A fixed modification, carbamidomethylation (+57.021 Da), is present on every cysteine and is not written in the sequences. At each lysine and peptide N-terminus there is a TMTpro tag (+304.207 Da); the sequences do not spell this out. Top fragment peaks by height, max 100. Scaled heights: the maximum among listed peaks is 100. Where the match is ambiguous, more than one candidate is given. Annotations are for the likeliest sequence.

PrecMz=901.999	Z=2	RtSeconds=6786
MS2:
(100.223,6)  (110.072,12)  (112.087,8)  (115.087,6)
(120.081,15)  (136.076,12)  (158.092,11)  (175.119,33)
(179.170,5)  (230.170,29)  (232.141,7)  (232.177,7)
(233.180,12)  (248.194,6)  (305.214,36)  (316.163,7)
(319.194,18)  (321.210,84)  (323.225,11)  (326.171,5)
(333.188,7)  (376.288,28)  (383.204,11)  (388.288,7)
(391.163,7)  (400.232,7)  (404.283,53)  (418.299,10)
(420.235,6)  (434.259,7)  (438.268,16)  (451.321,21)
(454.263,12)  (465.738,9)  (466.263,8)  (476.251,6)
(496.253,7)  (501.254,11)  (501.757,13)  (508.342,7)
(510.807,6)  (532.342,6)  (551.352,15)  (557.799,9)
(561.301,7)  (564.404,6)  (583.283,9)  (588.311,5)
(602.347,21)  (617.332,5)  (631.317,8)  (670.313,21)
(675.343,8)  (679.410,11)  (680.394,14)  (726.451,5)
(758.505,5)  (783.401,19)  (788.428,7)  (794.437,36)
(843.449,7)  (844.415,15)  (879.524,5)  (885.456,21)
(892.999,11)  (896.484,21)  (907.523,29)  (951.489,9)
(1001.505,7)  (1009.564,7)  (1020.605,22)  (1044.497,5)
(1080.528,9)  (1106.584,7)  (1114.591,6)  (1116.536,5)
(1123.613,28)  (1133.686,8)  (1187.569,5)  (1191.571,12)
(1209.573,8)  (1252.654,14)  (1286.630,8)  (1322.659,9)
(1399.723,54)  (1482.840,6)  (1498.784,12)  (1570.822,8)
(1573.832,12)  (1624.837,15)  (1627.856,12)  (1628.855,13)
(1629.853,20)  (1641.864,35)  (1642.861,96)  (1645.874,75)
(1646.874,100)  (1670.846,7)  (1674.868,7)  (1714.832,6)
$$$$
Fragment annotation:
y(1) +R 175.12
y(2) +G 232.14
y(3) +T 333.19
y(4) +Y 496.25
y(5) +S 583.28
y(6) +S 670.31
y(7) +L 783.40
y(8) +L 896.48
y(9) +I 1009.56
y(10) +N 1123.61
y(11) +E 1252.65
y(12) +F 1399.72
b(1) +V 404.28
b(2) +F 551.35
b(3) +E 680.39
b(4) +N 794.44
b(5) +I 907.52
b(6) +L 1020.61
b(7) +L 1133.69
y(1)-NH3 158.09
y(3)-NH3 316.16
y(10)-NH3 1106.58
a(1) 376.29
a(5) 879.52
precursor-H2O 2+ 893.00
int(FEN) 391.16
R-NH3 immonium 112.09
F immonium 120.08
Y immonium 136.08
cleaved tag 305.21
Leading candidate: VFENILLSSYTGR 0.99
Modifications: only the fixed ones
Chemical formula: C76[13C]7H132N18[15N]2O24
Calculated mass: 1801.9899 Da
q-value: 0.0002
Source protein: Zinc finger and BTB domain-containing protein 43 (ZBTB43, O43298)
Taxon: Homo sapiens
Order not fixed by the main ion series: none

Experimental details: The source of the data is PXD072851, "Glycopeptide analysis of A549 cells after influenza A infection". Conditions of this sample: organism: Homo sapiens; influenza A virus; strain: A549; material: cells; fraction: F14. For digestion, trypsin was used. These are HCD spectra.